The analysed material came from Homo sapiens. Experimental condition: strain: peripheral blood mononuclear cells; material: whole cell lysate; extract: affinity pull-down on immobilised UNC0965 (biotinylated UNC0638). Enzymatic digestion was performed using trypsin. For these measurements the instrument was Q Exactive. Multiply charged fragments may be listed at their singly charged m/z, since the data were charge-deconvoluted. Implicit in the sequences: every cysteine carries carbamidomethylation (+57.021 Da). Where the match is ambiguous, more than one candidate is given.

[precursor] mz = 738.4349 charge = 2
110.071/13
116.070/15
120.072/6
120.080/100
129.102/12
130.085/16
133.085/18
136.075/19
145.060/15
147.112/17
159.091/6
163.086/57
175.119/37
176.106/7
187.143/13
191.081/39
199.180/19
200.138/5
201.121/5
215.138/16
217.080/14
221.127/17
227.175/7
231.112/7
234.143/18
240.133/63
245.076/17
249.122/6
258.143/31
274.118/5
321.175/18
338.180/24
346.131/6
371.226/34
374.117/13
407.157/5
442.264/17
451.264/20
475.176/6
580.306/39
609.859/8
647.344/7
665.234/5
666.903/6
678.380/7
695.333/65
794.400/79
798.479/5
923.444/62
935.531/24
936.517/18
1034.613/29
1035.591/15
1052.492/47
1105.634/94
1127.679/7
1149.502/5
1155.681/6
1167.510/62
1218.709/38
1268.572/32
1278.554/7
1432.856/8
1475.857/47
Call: (carb)-TLLAVTRPFISSK - 0.45 or (carb)-TILAVTRPFISSK - 0.45
These differ only by I and L, which have the same mass.
Precursor neutral mass: 1474.855 Da
Labelled peaks for the leading candidate:
147.112,y1 +K
234.143,y2 +S
321.175,y3 +S
678.380,y6 +PFI
935.531,y8 +TR
1105.634,y10 +AV
1218.709,y11 +L
609.859,y11 2+
145.060,b1 +(carb)-T
258.143,b2 +L
371.226,b3 +L
442.264,b4 +A
798.479,b7 +VTR
1155.681,b10 +PFI
129.102,y1-H2O
130.085,y1-NH3
240.133,b2-H2O
1475.857,parent
120.080,immonium F